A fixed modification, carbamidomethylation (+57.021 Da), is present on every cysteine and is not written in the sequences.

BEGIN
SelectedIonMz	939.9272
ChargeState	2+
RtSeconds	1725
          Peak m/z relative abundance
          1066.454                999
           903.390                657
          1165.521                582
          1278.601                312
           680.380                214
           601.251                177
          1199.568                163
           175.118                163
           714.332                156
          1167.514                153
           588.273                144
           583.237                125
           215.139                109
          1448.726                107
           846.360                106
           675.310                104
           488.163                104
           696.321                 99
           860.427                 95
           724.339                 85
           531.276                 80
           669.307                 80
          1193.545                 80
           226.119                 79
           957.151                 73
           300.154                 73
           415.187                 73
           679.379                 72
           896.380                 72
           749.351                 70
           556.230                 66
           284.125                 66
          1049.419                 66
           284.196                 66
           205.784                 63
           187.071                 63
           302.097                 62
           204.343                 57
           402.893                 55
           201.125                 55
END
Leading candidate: DGQ[Deamidated]EGLLVYGGNSPSNDR
How sure: fairly high, 95%
Theoretical neutral mass: 1877.8391 Da
Error: +0.4 ppm
Bond coverage: 11 of 17
Interpreted peaks: 175.118 -> y1+, 187.071 -> internal GQ[Deamidated], 284.196 -> internal GLL, 300.154 -> internal EGL, 302.097 -> b3+, 488.163 -> b5+, 583.237 -> b6-H2O+, 588.273 -> y5+, 601.251 -> b6+, 675.310 -> y6+, 696.321 -> b7-H2O+, 714.332 -> b7+, 846.360 -> y8+, 903.390 -> y9+, 1049.419 -> y10-NH3+, 1066.454 -> y10+, 1165.521 -> y11+, 1278.601 -> y12+, 1448.726 -> y14+

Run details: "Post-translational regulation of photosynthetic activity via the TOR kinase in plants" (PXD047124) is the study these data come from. Organism: Nicotiana benthamiana. Conditions of this sample: material: leaf; treatment: biotin labelling; time: 30 min; extract: streptavidin enrichment of biotinylated proteins. Digestion of the proteins employed trypsin. MS instrument: Q Exactive | fragmentation: HCD.